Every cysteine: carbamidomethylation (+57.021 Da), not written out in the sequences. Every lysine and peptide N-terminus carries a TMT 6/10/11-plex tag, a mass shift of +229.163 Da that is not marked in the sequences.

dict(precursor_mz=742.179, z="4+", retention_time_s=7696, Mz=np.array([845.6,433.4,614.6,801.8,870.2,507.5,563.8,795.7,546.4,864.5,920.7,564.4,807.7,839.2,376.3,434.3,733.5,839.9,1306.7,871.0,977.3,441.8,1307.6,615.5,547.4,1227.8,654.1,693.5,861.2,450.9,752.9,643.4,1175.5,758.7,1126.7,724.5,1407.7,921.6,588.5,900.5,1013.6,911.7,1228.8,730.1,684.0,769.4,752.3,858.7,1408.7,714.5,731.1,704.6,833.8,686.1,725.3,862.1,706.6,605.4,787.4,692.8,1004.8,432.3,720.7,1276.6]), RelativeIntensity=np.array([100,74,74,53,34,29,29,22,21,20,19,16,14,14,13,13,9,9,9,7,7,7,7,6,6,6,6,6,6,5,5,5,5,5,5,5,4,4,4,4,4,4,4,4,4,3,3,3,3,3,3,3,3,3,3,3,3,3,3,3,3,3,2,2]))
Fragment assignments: 433.4 = y2, 614.6 = b10 2+, 870.2 = y13 2+, 507.5 = b8 2+, 563.8 = b9 2+, 546.4 = y3, 920.7 = y14 2+, 376.3 = y1, 434.3 = y2 isotope, 839.9 = b14-H2O 2+ or b14-NH3 2+, 1306.7 = b11-H2O, 977.3 = y15 2+, 1307.6 = b11-H2O isotope, 547.4 = y3 isotope, 1227.8 = b10, 693.5 = y4, 643.4 = b4, 1126.7 = b9, 900.5 = b7, 1013.6 = b8, 1228.8 = b10 isotope, 769.4 = b6-H2O, 787.4 = b6
Sequences that fit:
#1 VTNVGSLLLTPQENESLFTFLGK - confident
PTMs: only the fixed ones; Intensity explained: 50%; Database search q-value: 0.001; Precursor neutral mass: 2964.687 Da

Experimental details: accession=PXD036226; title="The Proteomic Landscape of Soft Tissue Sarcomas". Sample source (organism): Homo sapiens. Recorded for this sample: material: formalin-fixed paraffin-embedded tumour tissue; clinical group: soft tissue sarcoma; mixed: 10 sarcoma patient samples plus pooled reference; fraction: high-pH fraction 04. Digested with trypsin. Tandem mass spectra were obtained on Orbitrap Fusion Lumos by means of CID fragmentation. Fragment masses are of low resolution, good to about 0.5 m/z.